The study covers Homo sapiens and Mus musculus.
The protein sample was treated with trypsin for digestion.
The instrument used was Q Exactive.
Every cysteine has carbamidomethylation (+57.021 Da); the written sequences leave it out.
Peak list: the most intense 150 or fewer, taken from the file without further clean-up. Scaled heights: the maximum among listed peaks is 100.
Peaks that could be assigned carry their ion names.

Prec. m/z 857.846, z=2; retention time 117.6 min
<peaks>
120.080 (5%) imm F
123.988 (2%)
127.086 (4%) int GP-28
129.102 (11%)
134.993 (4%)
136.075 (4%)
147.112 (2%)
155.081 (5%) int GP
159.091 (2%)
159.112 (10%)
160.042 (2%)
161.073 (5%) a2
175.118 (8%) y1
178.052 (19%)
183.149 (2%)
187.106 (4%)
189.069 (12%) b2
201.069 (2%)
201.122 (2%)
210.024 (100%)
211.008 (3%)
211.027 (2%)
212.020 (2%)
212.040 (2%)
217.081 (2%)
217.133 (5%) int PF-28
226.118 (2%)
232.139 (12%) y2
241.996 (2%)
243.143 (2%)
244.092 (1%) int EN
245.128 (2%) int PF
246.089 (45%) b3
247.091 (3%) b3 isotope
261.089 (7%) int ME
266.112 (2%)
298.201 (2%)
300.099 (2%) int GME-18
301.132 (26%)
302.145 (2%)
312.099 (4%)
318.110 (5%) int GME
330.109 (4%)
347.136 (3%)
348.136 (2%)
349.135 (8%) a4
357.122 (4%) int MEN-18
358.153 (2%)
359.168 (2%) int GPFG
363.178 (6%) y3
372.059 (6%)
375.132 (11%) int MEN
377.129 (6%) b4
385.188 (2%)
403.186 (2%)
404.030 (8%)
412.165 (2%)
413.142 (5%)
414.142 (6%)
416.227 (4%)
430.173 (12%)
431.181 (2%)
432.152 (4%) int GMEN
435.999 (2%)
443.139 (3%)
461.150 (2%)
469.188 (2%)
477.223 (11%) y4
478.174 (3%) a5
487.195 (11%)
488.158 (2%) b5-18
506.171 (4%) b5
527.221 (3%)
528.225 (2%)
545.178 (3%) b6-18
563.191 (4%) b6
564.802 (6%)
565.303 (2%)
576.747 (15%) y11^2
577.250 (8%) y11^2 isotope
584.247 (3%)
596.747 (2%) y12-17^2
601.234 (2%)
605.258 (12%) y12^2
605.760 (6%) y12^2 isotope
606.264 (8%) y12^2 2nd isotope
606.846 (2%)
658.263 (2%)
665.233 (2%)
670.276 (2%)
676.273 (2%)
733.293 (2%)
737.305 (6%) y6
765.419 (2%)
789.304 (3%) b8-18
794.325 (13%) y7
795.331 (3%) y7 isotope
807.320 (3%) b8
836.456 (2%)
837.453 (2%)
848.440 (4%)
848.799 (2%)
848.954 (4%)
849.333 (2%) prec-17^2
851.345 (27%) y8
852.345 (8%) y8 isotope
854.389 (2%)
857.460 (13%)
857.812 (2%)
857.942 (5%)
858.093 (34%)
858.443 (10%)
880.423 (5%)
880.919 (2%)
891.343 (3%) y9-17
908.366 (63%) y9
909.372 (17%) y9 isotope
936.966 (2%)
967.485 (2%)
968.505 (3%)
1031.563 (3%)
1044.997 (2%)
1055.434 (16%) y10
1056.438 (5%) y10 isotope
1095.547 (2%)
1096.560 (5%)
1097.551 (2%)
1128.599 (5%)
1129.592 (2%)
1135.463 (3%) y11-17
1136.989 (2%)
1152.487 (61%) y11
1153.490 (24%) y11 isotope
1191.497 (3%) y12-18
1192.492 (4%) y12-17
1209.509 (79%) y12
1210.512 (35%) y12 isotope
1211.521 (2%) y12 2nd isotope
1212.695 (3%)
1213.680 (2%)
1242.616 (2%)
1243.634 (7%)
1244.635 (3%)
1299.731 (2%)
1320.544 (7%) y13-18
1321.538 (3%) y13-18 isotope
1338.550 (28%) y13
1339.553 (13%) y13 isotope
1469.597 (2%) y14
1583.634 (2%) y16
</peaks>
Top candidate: MGGMEGPFGGGMENMGR [99%]
Intensity explained: 59%
Backbone bonds with an ion: 15 of 16
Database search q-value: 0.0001
Organism: Homo sapiens
Measured neutral mass: 1713.677 Da
Stretches of unproven order: M12-E13